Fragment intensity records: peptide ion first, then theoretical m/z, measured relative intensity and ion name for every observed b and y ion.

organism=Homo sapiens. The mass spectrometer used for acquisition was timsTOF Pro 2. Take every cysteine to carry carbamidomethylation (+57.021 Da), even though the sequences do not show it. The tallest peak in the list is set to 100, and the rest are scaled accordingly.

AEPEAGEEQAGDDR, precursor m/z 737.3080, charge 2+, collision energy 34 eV
290.15 (33.7) y_2
298.14 (53.8) b_3
405.17 (16.2) y_3
427.18 (60.0) b_4
462.19 (100.0) y_4
498.22 (60.0) b_5
533.23 (80.0) y_5
555.24 (58.7) b_6
661.29 (43.8) y_6
684.28 (30.0) b_7
790.33 (36.3) y_7
813.33 (12.5) b_8
919.38 (45.0) y_8
941.38 (72.5) b_9
976.40 (56.2) y_9
1047.43 (27.5) y_10
1273.53 (45.0) y_12

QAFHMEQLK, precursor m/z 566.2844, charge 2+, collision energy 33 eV
260.20 (36.3) y_2
347.17 (48.3) b_3
484.23 (25.3) b_4
517.30 (24.2) y_4
615.27 (31.9) b_5
648.34 (100.0) y_5
744.31 (45.0) b_6
785.40 (84.6) y_6
872.37 (22.0) b_7
932.47 (56.1) y_7
1003.50 (74.7) y_8

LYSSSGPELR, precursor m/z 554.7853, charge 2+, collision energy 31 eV
277.15 (100.0) b_2
288.20 (8.1) y_2
364.19 (23.5) b_3
417.25 (8.1) y_3
514.30 (42.7) y_4
538.25 (23.5) b_5
571.32 (16.2) y_5
595.27 (33.8) b_6
658.35 (50.7) y_6
745.38 (31.6) y_7
832.42 (77.9) y_8
995.48 (8.8) y_9

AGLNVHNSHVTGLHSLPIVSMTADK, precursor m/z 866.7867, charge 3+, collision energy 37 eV
262.14 (31.3) y_2
434.22 (68.7) y_4
565.79 (65.7) b_11^2
592.32 (32.8) b_6
650.84 (59.7) b_13^2
652.30 (37.3) y_6
706.36 (80.6) b_7
706.38 (41.8) y_13^2
719.37 (85.1) b_14^2
734.90 (46.3) y_14^2
751.37 (100.0) y_7
762.89 (52.2) b_15^2
793.40 (79.1) b_8
819.43 (50.7) b_16^2
867.96 (16.4) b_17^2
961.50 (97.0) y_9
974.03 (71.6) b_19^2
1017.55 (77.6) b_20^2
1072.55 (31.3) y_20^2
1083.07 (38.8) b_21^2

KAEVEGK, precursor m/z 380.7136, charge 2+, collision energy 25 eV
200.14 (4.8) b_2
204.13 (17.3) y_2
329.18 (10.0) b_3
333.18 (43.3) y_3
428.25 (13.4) b_4
432.25 (27.5) y_4
557.29 (13.2) b_5
561.29 (45.7) y_5
614.31 (12.4) b_6
632.33 (100.0) y_6

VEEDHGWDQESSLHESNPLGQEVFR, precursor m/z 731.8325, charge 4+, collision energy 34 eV
229.12 (19.0) b_2
322.19 (19.7) y_2
473.26 (29.6) y_8^2
548.72 (34.5) b_9^2
550.30 (28.2) y_4
613.24 (33.8) b_10^2
678.36 (21.1) y_5
735.38 (100.0) y_6
806.91 (17.6) y_14^2
848.46 (7.7) y_7
914.94 (25.3) y_16^2
933.38 (38.0) b_16^2
945.52 (7.0) y_8
990.40 (30.3) b_17^2
1095.47 (40.8) b_19^2
1096.43 (7.7) b_9
1129.53 (14.1) y_19^2
1225.48 (14.8) b_10
1412.69 (21.8) y_12

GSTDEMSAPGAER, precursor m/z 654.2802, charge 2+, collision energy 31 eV
361.14 (37.7) b_4
375.20 (18.0) y_3
529.27 (100.0) y_5
600.31 (68.8) y_6
621.22 (36.1) b_6
687.34 (65.6) y_7
708.25 (75.4) b_7
818.38 (68.8) y_8
1062.45 (70.5) y_10

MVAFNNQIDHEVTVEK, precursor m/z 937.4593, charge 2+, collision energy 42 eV
276.16 (54.7) y_2
302.15 (29.3) b_3
375.22 (72.0) y_3
449.22 (37.3) b_4
476.27 (100.0) y_4
563.26 (36.0) b_5
575.34 (26.7) y_5
677.31 (66.7) b_6
704.38 (40.0) y_6
805.37 (32.0) b_7
841.44 (33.3) y_7
956.47 (13.3) y_8
1033.48 (17.3) b_9
1299.58 (30.7) b_11
1311.65 (28.0) y_11

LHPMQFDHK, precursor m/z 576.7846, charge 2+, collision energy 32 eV
251.15 (100.0) b_2
284.17 (35.3) y_2
348.20 (10.1) b_3
399.20 (21.6) y_3
479.24 (8.6) b_4
546.27 (35.3) y_4
607.30 (7.2) b_5
674.33 (30.9) y_5
805.37 (18.7) y_6
869.40 (29.5) b_7
902.42 (84.9) y_7

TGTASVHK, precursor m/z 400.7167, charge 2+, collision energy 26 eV
284.17 (84.6) y_2
383.24 (59.0) y_3
418.19 (59.0) b_5
470.27 (44.9) y_4
541.31 (74.4) y_5
642.36 (73.1) y_6
654.32 (55.1) b_7
699.38 (100.0) y_7

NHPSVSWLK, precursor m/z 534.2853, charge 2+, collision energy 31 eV
252.11 (49.5) b_2
349.16 (39.0) b_3
446.28 (41.9) y_3
533.31 (68.6) y_4
719.41 (9.5) y_6
808.37 (9.5) b_7
816.46 (100.0) y_7

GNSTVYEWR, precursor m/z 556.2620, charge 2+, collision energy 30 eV
360.15 (16.4) b_4
361.20 (22.2) y_2
459.22 (18.9) b_5
490.24 (27.6) y_3
653.30 (100.0) y_4
752.37 (61.5) y_5
853.42 (15.3) y_6
940.45 (31.3) y_7

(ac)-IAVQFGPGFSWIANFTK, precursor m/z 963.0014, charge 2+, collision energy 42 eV
326.21 (60.4) b_3
395.23 (100.0) y_3
509.27 (54.7) y_4
580.31 (90.6) y_5
693.39 (67.9) y_6
1232.61 (50.9) b_11